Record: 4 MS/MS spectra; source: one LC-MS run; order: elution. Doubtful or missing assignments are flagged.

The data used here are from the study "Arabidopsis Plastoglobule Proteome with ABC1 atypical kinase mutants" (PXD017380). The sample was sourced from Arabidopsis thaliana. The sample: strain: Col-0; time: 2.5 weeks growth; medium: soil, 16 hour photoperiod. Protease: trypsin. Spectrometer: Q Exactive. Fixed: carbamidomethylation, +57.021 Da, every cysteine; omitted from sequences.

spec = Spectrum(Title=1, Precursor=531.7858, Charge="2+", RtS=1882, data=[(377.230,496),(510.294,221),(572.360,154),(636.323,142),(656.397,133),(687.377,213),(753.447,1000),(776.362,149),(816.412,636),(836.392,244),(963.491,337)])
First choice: VFEDNGLIR
Probability correct: 95%
Next best: -
Formula: C47H75N13O15
Bonds covered: 4 of 8
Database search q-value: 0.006
What each peak is: 816.412 = y7 | 963.491 = y8 | 687.377 = y6 | 572.360 = y5

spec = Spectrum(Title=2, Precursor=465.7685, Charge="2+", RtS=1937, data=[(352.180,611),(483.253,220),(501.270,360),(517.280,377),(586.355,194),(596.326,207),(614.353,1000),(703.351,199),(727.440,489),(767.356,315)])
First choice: KSVADILGQ
Probability correct: 75%
Next best: another sequence or form 25%
What each peak is: 614.353 = b6 | 727.440 = b7 | 501.270 = b5 | 483.253 = b5-H2O | 586.355 = a6

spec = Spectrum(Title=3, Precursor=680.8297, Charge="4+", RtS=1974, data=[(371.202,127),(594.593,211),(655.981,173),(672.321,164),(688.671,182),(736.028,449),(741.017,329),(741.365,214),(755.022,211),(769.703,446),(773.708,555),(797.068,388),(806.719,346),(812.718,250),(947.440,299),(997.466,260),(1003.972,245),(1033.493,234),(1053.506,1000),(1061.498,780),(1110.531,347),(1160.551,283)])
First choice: no reliable match

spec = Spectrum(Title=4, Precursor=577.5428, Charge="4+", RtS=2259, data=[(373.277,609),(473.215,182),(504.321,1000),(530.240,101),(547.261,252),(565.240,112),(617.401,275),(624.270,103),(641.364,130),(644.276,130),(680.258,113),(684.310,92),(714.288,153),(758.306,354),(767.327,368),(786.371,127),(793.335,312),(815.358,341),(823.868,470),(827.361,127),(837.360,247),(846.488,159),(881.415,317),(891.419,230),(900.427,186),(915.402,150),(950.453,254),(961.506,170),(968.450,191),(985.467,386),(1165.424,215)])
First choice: no reliable match